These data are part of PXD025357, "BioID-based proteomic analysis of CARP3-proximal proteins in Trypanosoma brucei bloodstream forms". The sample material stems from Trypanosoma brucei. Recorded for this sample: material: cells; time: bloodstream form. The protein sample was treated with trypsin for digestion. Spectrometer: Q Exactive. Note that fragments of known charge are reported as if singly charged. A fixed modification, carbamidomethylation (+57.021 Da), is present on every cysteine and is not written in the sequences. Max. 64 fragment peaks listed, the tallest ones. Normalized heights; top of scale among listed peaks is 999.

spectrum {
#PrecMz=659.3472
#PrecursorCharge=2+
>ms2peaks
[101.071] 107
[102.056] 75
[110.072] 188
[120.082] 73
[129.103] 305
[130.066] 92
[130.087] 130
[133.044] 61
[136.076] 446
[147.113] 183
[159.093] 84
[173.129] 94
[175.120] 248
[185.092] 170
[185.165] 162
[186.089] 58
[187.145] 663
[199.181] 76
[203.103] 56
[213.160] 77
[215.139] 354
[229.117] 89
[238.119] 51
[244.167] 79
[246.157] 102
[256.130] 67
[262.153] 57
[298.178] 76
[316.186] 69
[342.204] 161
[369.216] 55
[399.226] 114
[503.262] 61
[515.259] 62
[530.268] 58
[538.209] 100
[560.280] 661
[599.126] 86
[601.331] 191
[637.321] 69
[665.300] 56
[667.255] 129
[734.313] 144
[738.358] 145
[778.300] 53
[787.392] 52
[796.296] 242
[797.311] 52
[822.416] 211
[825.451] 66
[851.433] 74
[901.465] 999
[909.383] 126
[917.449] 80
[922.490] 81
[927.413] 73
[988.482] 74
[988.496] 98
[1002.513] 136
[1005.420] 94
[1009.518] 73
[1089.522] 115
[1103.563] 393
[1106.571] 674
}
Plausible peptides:
#1 TLTTPDENVTVK (probable)
Modified residues: none | Chemical formula: C56H96N14O22 | Calculated monoisotopic mass: 1316.6824 Da | Precursor error: -1.9 ppm | Cleavages seen: 4 of 11 | Taxon: Trypanosoma brucei | Neutral mass: 1316.680 Da | Residues the ladder does not order: T1-L2, P5-V11
Fragment assignments:
102.056 → immonium E
129.103 → y1-H2O
130.087 → y1-NH3
147.113 → y1
187.145 → a2
215.139 → b2
298.178 → b3-H2O
316.186 → b3
399.226 → b4-H2O
787.392 → y7-NH3
901.465 → y8
1002.513 → y9
1103.563 → y10